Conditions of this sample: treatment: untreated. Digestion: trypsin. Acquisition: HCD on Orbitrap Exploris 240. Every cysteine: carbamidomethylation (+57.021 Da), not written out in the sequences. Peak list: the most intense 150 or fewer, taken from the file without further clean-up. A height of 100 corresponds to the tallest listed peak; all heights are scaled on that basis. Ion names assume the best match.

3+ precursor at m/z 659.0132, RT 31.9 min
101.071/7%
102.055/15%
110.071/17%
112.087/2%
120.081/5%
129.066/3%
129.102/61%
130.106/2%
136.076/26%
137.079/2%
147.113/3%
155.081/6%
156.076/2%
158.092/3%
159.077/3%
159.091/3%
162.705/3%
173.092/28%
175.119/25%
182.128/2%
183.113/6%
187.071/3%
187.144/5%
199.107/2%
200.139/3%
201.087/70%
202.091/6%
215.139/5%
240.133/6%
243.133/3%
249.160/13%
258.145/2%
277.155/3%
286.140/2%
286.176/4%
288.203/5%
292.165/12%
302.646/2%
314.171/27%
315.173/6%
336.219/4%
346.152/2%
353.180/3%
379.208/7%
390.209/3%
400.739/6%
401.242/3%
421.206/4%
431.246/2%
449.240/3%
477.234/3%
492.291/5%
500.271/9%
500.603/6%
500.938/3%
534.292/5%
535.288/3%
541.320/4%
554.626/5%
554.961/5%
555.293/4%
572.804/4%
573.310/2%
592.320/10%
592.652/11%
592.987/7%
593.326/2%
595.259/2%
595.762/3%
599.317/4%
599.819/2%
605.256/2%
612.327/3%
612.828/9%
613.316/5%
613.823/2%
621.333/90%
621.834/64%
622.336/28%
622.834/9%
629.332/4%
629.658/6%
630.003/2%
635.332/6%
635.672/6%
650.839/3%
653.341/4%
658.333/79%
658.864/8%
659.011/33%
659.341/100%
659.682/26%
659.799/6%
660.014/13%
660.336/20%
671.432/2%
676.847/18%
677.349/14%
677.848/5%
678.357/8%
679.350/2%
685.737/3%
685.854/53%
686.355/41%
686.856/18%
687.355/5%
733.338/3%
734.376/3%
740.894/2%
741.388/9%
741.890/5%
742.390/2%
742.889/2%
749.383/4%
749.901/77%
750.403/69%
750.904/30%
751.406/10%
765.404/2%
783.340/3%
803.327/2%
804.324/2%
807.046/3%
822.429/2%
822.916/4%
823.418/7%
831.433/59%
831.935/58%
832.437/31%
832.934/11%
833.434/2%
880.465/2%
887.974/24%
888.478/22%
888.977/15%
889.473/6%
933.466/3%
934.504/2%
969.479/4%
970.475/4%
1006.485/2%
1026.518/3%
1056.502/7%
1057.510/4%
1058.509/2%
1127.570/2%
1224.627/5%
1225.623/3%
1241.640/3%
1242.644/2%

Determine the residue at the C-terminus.
R (arginine).

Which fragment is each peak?
y1 (175.12), y2 (288.20), y5 (671.43), y5²⁺ (336.22), y6²⁺ (400.74), y9²⁺ (572.80), y10²⁺ (621.33), y11²⁺ (685.85), y12²⁺ (749.90), y13³⁺ (554.63), y14²⁺ (887.97), y14³⁺ (592.32), y15³⁺ (635.33), b2 (201.09), b3 (314.17), b4 (477.23), b6 (734.38), y1-NH3 (158.09), y4-NH3 (541.32), y9-NH3 (1127.57), y10-NH3 (1224.63), y10-H2O²⁺ (612.33), y11-H2O²⁺ (676.85), y12-H2O²⁺ (740.89), y12-NH3²⁺ (741.39), y13-H2O²⁺ (822.43), y13-NH3²⁺ (822.92), a2 (173.09), a3 (286.18), a4 (449.24), precursor-NH3³⁺ (653.34), precursor³⁺ (659.01), int(PT) (199.11), int(EL-CO) (215.14), int(KE-H2O) (240.13), int(EL) (243.13), int(LY-CO) (249.16), int(KE) (258.15), int(LY) (277.16), int(YK) (292.17), int(YKE) (421.21), int(ELYK) (534.29), immonium E (102.06), immonium R-NH3 (112.09), immonium Y (136.08), immonium Y M+1 (137.08), b2 M+1 (202.09), b3 M+1 (315.17), y6²⁺ M+1 (401.24), y13³⁺ M+1 (554.96), y13³⁺ M+2 (555.29), y9²⁺ M+1 (573.31), y14³⁺ M+1 (592.65), y14³⁺ M+2 (592.99), y14³⁺ M+3 (593.33), y10²⁺ M+1 (621.83), y10²⁺ M+2 (622.34), y10²⁺ M+3 (622.83), y15³⁺ M+1 (635.67), y11-H2O²⁺ M+1 (677.35), y11-H2O²⁺ M+2 (677.85), y11²⁺ M+1 (686.36), y11²⁺ M+2 (686.86), y11²⁺ M+3 (687.36), y12-NH3²⁺ M+1 (741.89), y12-NH3²⁺ M+2 (742.39), y12-NH3²⁺ M+3 (742.89), y12²⁺ M+1 (750.40), y12²⁺ M+2 (750.90), y12²⁺ M+3 (751.41), y13-NH3²⁺ M+1 (823.42), y14²⁺ M+1 (888.48), y14²⁺ M+2 (888.98), y14²⁺ M+3 (889.47), y10-NH3 M+1 (1225.62)

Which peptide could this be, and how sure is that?
1) AELYKEPTNEELNRLR (99%)